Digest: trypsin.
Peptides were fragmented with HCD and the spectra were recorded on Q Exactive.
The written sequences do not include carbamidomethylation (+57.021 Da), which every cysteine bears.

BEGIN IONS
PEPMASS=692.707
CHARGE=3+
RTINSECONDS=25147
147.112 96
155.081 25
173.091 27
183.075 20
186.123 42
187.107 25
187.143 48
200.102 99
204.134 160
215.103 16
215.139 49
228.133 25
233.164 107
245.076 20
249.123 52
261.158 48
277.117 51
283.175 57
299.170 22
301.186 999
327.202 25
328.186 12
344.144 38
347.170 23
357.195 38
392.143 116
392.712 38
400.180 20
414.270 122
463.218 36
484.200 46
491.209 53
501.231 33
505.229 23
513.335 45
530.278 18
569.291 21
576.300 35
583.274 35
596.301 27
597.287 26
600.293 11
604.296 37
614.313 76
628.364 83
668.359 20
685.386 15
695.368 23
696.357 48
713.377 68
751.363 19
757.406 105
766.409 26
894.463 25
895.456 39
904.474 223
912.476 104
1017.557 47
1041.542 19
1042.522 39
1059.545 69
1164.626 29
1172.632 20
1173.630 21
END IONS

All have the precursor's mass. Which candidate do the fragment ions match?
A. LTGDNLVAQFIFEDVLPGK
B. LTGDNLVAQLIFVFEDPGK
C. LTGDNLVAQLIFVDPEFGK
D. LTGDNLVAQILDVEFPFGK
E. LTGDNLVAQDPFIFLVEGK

A, LTGDNLVAQFIFEDVLPGK.

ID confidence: 99%
Identified fragments:
* 147.112 = y1
* 155.081 = internal PG
* 186.123 = y2-H2O
* 187.107 = y2-NH3
* 187.143 = a2
* 200.102 = internal AQ
* 204.134 = y2
* 215.103 = internal DV
* 215.139 = b2
* 228.133 = internal NL
* 233.164 = internal FI-CO
* 245.076 = internal ED
* 249.123 = internal FE-CO
* 261.158 = internal FI
* 277.117 = internal FE
* 283.175 = y3-H2O
* 299.170 = internal VAQ
* 301.186 = y3
* 327.202 = internal NLV
* 328.186 = internal DVL
* 344.144 = internal EDV
* 347.170 = internal AQF
* 392.143 = internal FED
* 400.180 = internal GDNL
* 414.270 = y4
* 484.200 = b5-NH3
* 491.209 = internal FEDV
* 501.231 = b5
* 505.229 = internal IFED
* 513.335 = y5
* 596.301 = b6-H2O
* 597.287 = b6-NH3
* 614.313 = b6
* 628.364 = y6
* 685.386 = a7
* 695.368 = b7-H2O
* 696.357 = b7-NH3
* 713.377 = b7
* 757.406 = y7
* 766.409 = b8-H2O
* 894.463 = b9-H2O
* 895.456 = b9-NH3
* 904.474 = y8
* 912.476 = b9
* 1017.557 = y9
* 1041.542 = b10-H2O
* 1042.522 = b10-NH3
* 1059.545 = b10
* 1164.626 = y10
* 1172.632 = b11
* 1173.630 = b11 iso1